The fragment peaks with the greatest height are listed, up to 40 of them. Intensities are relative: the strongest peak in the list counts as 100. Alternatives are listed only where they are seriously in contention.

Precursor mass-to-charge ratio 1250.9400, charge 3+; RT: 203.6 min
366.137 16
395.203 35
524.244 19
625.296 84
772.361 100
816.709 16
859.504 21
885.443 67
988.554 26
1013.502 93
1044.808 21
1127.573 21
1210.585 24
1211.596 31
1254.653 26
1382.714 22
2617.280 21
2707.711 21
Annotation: 395.203 = y3 | 524.244 = y4 | 625.296 = y5 | 772.361 = y6 | 885.443 = y7 | 1013.502 = y8 | 1254.653 = y10 | 1382.714 = y11
Best match: STMTSSVQIYNLSQNIQEDDLQQLQLFTEYGR via the M+1 peak (85%)
Elemental formula: C161H253N43O58S
Explained intensity: 67%
Cleavages seen: 8 of 31
Species: Homo sapiens
Order not fixed by the main ion series: S1-L21, Q23-L24, Y30-R32

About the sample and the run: Species of origin: Homo sapiens. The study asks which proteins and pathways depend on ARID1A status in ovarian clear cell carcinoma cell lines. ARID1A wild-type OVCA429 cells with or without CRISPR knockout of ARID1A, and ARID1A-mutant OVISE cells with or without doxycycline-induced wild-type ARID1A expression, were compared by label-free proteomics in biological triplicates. Cells lysed in SDS buffer, briefly run on NuPAGE gel, in-gel trypsin digestion; nanoACQUITY UPLC BEH C18 245 min gradient, Q Exactive Plus or HF, top-20 DDA; MaxQuant LFQ. Sample details: material: cultured cells; medium: RPMI 1640 with 10% fetal calf serum. Fragmentation = HCD.